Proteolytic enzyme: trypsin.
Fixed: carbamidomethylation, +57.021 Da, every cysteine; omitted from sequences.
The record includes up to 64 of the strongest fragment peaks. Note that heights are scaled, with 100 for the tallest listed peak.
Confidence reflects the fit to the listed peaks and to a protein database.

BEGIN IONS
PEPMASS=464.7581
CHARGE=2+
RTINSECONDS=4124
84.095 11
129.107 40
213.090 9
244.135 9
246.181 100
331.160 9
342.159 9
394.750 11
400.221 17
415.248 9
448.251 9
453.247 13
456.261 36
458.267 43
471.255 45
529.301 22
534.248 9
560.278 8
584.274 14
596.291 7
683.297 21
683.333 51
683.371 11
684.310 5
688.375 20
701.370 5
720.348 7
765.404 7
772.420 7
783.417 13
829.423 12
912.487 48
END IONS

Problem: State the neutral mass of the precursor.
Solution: 927.502 Da, from (m/z − 1.00728) × 2.

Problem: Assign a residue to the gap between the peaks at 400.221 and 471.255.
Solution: A residue mass of 71.037, that of alanine (A), matches the observed gap of 71.034.

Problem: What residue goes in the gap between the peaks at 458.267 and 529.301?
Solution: gap=71.034; residue=alanine (A); residue mass=71.037

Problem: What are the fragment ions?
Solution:
246.181: y2
683.333: b7
471.255: b5
458.267: y4
529.301: y5
400.221: b4
453.247: b5-H2O
772.420: y7

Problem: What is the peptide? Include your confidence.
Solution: VGDKAPDVK - 95%